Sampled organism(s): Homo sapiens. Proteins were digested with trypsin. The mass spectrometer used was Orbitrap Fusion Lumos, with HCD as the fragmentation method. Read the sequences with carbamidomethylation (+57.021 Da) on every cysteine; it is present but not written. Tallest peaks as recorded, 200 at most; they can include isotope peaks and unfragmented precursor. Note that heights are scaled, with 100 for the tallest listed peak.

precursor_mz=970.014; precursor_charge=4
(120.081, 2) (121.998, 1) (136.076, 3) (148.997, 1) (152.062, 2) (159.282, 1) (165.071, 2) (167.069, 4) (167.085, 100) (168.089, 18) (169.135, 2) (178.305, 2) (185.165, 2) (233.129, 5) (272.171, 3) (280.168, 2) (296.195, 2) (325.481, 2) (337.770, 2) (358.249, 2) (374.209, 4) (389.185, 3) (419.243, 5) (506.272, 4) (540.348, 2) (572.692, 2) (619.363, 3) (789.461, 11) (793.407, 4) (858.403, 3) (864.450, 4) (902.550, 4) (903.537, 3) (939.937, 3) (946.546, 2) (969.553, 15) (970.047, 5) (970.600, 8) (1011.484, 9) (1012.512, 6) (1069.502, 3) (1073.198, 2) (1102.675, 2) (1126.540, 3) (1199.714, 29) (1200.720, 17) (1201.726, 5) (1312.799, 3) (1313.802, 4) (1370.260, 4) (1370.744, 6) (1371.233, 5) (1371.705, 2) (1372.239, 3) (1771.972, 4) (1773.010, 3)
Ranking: {"LLSHDQVAM[+15.9949]PYQWEYPYLLSILPSLLGLLSFPR isolated at M+1": "85%", "LLSHDQVAM[+15.9949]PYQ[+0.9840]WEYPYLLSILPSLLGLLSFPR": "5%"}
Molecular formula: C185H279N41O48S
Calculated mass: 3875.0372 Da
Intensity explained: 35%
Protein: Protein jagunal homolog 1 (JAGN1, Q8N5M9)
Taxon: Homo sapiens
Measured neutral mass: 3876.027 Da (M+1 peak)
Residues the ladder does not order: L1-V7, P10-Y17, L18-I21, S24-L25, G27-L28, P32-R33
Fragment ions (first sequence): 272.171 y2, 419.243 y3, 506.272 y4, 619.363 y5, 789.461 y7, 902.550 y8, 1102.675 y10, 1199.714 y11, 1312.799 y12, 793.407 b7, 864.450 b8, 1011.484 b9, 1069.502 b17²⁺, 296.195 b3-H2O, 374.209 internal PYL, 389.185 internal PYQ, 120.081 imm F, 136.076 imm Y, 1200.720 y11 iso1, 1201.726 y11 iso2, 1313.802 y12 iso1